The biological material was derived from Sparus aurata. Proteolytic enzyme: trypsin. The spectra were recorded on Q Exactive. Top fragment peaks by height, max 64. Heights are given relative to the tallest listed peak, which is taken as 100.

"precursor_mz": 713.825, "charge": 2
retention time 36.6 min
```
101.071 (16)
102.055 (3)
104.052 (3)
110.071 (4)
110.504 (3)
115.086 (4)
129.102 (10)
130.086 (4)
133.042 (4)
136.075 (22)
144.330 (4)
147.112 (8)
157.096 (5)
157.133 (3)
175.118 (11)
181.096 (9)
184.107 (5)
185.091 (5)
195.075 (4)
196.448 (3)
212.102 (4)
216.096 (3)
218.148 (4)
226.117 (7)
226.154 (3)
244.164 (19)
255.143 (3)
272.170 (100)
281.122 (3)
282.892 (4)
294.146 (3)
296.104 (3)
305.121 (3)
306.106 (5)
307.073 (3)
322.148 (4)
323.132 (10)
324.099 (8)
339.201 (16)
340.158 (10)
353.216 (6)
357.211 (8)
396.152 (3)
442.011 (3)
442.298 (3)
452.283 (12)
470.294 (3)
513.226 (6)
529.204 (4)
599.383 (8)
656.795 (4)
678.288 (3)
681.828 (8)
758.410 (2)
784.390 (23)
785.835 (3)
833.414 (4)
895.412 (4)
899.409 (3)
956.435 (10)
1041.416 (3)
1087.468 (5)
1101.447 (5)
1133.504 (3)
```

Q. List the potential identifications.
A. NPQMGDPNSVDPR [99%]

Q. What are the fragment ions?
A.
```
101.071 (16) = Imm-Q
102.055 (3) = unassigned
104.052 (3) = Imm-M
110.071 (4) = unassigned
110.504 (3) = unassigned
115.086 (4) = unassigned
129.102 (10) = unassigned
130.086 (4) = unassigned
133.042 (4) = unassigned
136.075 (22) = unassigned
144.330 (4) = unassigned
147.112 (8) = unassigned
157.096 (5) = unassigned
157.133 (3) = unassigned
175.118 (11) = y(1)
181.096 (9) = unassigned
184.107 (5) = a(2)
185.091 (5) = unassigned
195.075 (4) = b(2)-NH3
196.448 (3) = unassigned
212.102 (4) = b(2)
216.096 (3) = unassigned
218.148 (4) = unassigned
226.117 (7) = internal PQ
226.154 (3) = unassigned
244.164 (19) = unassigned
255.143 (3) = y(2)-NH3
272.170 (100) = y(2)
281.122 (3) = unassigned
282.892 (4) = unassigned
294.146 (3) = unassigned
296.104 (3) = unassigned
305.121 (3) = unassigned
306.106 (5) = unassigned
307.073 (3) = unassigned
322.148 (4) = b(3)-H2O
323.132 (10) = b(3)-NH3
324.099 (8) = unassigned
339.201 (16) = unassigned
340.158 (10) = b(3)
353.216 (6) = unassigned
357.211 (8) = unassigned
396.152 (3) = unassigned
442.011 (3) = unassigned
442.298 (3) = unassigned
452.283 (12) = unassigned
470.294 (3) = unassigned
513.226 (6) = internal PNSVD
529.204 (4) = internal PQMGD
599.383 (8) = unassigned
656.795 (4) = y(12)^2
678.288 (3) = unassigned
681.828 (8) = unassigned
758.410 (2) = unassigned
784.390 (23) = y(7)
785.835 (3) = unassigned
833.414 (4) = unassigned
895.412 (4) = unassigned
899.409 (3) = y(8)
956.435 (10) = y(9)
1041.416 (3) = unassigned
1087.468 (5) = y(10)
1101.447 (5) = unassigned
1133.504 (3) = unassigned
```